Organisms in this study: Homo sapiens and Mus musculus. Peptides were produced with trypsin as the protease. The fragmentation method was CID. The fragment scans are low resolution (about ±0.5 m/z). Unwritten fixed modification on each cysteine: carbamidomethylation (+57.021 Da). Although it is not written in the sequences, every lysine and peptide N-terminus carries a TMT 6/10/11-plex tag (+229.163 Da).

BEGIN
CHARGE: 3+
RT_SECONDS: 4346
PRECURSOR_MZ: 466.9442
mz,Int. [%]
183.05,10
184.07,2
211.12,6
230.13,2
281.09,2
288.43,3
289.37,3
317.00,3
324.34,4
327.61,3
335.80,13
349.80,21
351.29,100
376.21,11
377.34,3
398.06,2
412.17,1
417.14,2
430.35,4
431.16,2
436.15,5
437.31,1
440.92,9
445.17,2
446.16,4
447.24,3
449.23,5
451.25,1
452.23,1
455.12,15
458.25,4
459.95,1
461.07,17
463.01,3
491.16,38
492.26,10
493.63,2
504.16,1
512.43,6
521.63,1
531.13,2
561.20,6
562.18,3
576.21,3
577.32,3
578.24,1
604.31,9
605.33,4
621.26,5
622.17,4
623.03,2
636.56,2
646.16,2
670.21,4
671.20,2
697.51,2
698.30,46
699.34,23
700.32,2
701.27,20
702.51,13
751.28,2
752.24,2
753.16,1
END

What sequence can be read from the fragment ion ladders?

Neutral mass 1397.811 Da (precursor m/z 466.9442, 3+).

y ladder, starting at 19.018 for water plus a proton, read from the C-terminus:
y1 376.21: +357.19 = K(+229.16)
y2 491.16: +114.95 = D
y3 604.31: +113.15 = L/I
y4 701.27: +96.96 = P
Taking the last y ion from MH+ leaves 697.55 = a gap that this step does not resolve

b series, N-terminal residue first, counted from a proton (1.007):
b ion 561.20: +560.19 = a gap that this step does not resolve
b ion 698.30: +137.10 = H

Putting the steps together: <gap 560.19>HPLDK. This is not a full sequence. Any L could be I.

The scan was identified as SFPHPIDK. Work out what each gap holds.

Gap 560.19 -> [TMT6plex]-SFP (560.316)
Total: 1397.807 Da calculated, 1397.811 Da from the precursor.

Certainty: confident, 98%
Matched peaks:
y1 376.21
y2 491.16
y3 604.31
y4 701.27
y4^2+ 351.29
b3 561.20
b4 698.30
b4^2+ 349.80
b6^2+ 455.12
a2 436.15
parent-18^3+ 461.07
y1 isotope 377.34
y2 isotope 492.26
b3 isotope 562.18
y3 isotope 605.33
b4 isotope 699.34